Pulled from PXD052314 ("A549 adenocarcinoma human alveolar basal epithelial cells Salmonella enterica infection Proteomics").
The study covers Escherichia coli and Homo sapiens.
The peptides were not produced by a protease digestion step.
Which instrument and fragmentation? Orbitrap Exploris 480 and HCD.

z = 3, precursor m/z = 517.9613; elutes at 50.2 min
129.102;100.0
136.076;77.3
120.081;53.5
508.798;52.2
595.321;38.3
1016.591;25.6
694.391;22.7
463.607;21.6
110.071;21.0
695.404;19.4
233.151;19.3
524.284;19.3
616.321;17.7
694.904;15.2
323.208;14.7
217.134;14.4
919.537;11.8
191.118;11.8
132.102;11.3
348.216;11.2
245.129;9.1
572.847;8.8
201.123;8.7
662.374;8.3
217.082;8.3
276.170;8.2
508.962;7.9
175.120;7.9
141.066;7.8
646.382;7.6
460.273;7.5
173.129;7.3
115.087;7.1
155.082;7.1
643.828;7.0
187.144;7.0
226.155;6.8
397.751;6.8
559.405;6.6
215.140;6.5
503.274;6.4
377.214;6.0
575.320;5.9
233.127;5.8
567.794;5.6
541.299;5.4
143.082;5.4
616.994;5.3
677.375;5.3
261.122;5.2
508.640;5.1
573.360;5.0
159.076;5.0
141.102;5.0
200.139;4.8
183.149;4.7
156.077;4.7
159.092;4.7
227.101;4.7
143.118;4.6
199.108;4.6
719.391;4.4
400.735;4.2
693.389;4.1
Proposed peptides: {"YPFKPPKVAFTTR": "99%"}
Modifications: none
Chemical formula: C76H114N18O17
Calculated mass: 1550.8609 Da
Share of listed intensity explained: 54%
Cleavages seen: 11 of 12
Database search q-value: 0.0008
Neutral mass: 1550.862 Da
Order not shown by the fragments: P6-K7
Marked peaks: 120.081: immonium F; 136.076: immonium Y; 175.120: y1; 217.134: internal-PF-CO; 226.155: internal-KP; 233.127: a2; 245.129: internal-PF; 261.122: b2; 276.170: y2; 323.208: internal-KPP; 377.214: y3; 460.273: y8^2; 463.607: y12^3; 508.798: y9^2; 524.284: y4; 572.847: y10^2; 595.321: y5; 646.382: y11^2; 694.391: y6; 694.904: y12^2; 695.404: y12^2 M+1; 919.537: y8; 1016.591: y9